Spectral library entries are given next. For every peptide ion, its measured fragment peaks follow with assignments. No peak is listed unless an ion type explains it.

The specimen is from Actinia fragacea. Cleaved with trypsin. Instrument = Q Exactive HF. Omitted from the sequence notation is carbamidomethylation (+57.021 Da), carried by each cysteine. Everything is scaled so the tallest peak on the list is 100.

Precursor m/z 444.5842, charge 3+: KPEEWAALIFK
{120.080, 48} <Imm-F>
{129.102, 61} <y1-H2O>
{130.086, 23} <y1-NH3>
{147.112, 61} <y1>
{159.091, 65} <Imm-W>
{226.154, 19} <b2>
{294.180, 100} <y2>
{298.211, 21} <internal ALI>
{356.143, 23} <internal PEE>
{407.263, 49} <y3>
{466.226, 13} <b4-H2O>
{484.237, 24} <b4>
{520.347, 40} <y4>
{591.383, 56} <y5>
{670.316, 33} <b5>
{741.352, 41} <b6>
{812.390, 18} <b7>
Posterior probability: 0.99